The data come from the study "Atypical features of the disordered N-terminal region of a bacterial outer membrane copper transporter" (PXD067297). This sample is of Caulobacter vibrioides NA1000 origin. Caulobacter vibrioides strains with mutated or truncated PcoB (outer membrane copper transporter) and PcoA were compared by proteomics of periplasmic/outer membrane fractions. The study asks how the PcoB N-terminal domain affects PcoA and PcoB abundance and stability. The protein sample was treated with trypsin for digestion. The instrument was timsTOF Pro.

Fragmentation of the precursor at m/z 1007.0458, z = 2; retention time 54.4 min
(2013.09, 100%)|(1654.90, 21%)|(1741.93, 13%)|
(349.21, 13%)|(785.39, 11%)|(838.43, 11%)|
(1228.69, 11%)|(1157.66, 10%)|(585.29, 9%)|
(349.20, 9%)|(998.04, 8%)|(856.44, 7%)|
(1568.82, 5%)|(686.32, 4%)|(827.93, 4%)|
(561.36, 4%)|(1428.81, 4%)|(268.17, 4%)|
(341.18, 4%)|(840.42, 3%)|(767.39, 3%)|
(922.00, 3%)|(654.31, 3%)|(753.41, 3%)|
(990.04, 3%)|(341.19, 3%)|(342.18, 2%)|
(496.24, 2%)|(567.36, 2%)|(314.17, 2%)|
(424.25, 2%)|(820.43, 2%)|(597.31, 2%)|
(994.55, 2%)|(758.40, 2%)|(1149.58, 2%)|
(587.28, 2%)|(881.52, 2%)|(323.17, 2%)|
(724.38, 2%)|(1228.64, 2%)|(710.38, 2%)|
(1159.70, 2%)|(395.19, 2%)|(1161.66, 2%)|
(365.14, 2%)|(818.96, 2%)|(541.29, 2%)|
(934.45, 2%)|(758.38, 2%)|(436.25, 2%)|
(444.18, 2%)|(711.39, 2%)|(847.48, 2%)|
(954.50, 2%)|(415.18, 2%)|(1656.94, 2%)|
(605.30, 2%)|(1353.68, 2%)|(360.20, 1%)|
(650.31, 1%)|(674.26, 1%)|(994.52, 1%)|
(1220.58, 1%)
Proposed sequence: VATSPESLAPVDWVLVTTK - near certain, 99%
PTMs: none | Monoisotopic mass: 2012.0830 Da | Mass error: -3.0 ppm | Explained intensity: 71% | Cleavages seen: 9 of 18 | Protein match: 2-dehydropantoate 2-reductase (CC_0261, Q9ABG6) | Position in protein: 54-72 | Species: Caulobacter vibrioides
Fragment matches: 349.21 -> y3; 561.36 -> y5; 1157.66 -> y10; 1228.69 -> y11; 1428.81 -> y13; 1654.90 -> y15; 1741.93 -> y16; 922.00 -> y17++; 585.29 -> b6; 785.39 -> b8; 856.44 -> b9; 1353.68 -> b13; 818.96 -> y15-H2O++; 341.18 -> b4-H2O; 654.31 -> b7-H2O; 767.39 -> b8-H2O; 838.43 -> b9-H2O; 1149.58 -> b12-H2O; 998.04 -> p-H2O++; 2013.09 -> p; 268.17 -> internal-APV